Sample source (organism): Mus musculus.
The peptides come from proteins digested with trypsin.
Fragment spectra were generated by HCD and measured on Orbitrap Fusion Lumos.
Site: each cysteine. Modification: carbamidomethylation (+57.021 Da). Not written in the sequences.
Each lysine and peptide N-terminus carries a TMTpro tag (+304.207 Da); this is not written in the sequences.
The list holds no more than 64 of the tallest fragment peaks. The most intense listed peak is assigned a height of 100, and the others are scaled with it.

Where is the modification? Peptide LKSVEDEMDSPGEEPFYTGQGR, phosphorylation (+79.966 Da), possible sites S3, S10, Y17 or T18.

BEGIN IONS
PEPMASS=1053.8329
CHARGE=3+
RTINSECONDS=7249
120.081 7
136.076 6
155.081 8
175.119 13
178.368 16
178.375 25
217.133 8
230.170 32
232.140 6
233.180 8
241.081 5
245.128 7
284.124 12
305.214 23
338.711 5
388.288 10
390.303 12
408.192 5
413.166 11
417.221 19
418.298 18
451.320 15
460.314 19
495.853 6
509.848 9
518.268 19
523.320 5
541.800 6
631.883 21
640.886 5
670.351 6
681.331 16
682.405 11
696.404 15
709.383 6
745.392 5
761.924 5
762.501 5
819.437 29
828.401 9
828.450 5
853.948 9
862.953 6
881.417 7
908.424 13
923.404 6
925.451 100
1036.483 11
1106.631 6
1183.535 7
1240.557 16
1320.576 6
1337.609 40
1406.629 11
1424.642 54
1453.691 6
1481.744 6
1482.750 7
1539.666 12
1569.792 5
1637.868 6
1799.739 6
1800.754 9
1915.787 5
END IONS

Site = S3; peptide = LKS(+79.97)VEDEMDSPGEEPFYTGQGR. Placement on S3 fits y13 at 1424.642, y14 at 1539.666 and y16 at 1799.739; placement on S10 does not. The modification must be on S3, not on Y17, to fit y8 at 925.451, y12 at 1337.609 and y13 at 1424.642. On the basis of y8 at 925.451, y12 at 1337.609 and y13 at 1424.642, the site that fits is S3, not T18.

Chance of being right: 99%
Peak labels:
175.12  y1
232.14  y2
417.22  y4
518.27  y5
681.33  y6
828.40  y7
925.45  y8
1183.54  y10
1240.56  y11
1337.61  y12
1424.64  y13
1539.67  y14
1799.74  y16
418.30  b1
745.39  b7^2+
908.42  y8-NH3
1036.48  y9-H2O
1320.58  y12-NH3
1406.63  y13-H2O
460.31  b3-H3PO4^2+
509.85  b4-H3PO4^2+
631.88  b6-H3PO4^2+
696.40  b7-H3PO4^2+
761.92  b8-H3PO4^2+
1637.87  b9-H3PO4
819.44  b9-H3PO4^2+
862.95  b10-H3PO4^2+
390.30  a1
155.08  internal PG
217.13  internal PF-CO
245.13  internal PF
284.12  internal PGE
408.19  internal PFY
413.17  internal PGEE
120.08  immonium F
136.08  immonium Y
305.21  intact tag
1800.75  y16 iso1